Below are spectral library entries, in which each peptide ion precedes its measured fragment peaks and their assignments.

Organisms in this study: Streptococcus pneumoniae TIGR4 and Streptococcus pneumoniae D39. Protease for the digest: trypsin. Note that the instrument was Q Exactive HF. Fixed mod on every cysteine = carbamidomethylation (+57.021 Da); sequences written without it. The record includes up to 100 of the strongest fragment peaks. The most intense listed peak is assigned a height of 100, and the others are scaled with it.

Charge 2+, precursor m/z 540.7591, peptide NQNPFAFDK
86.097:48
87.056:37 (a1)
88.041:22 (imm D)
132.077:49
136.076:70
147.113:25 (y1)
159.076:100
187.072:54
193.098:24
209.053:22
226.083:50 (b2-NH3)
228.131:22
234.145:33
243.108:36 (b2)
244.089:30
262.143:27 (y2)
284.012:26
315.035:19
316.166:35 (int. PFA)
327.204:21
339.514:19
409.210:22 (y3)
461.273:39
480.240:25 (y4)
673.413:25
724.365:32 (y6)
Confidence: confident, 99%

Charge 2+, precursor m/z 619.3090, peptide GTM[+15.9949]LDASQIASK
86.097:46 (imm L/I)
102.671:25
120.048:25
125.467:25
129.102:100 (y1-H2O)
147.111:58 (y1)
150.722:24
169.134:27
233.129:46
234.143:60 (y2)
242.917:25
244.092:44
288.099:27 (b3-H2O)
305.183:40 (y3)
306.110:30 (b3)
387.177:25
418.271:33 (y4)
485.234:28
704.381:44 (y7)
819.420:56 (y8)
932.488:29 (y9)
Confidence: confident, 99%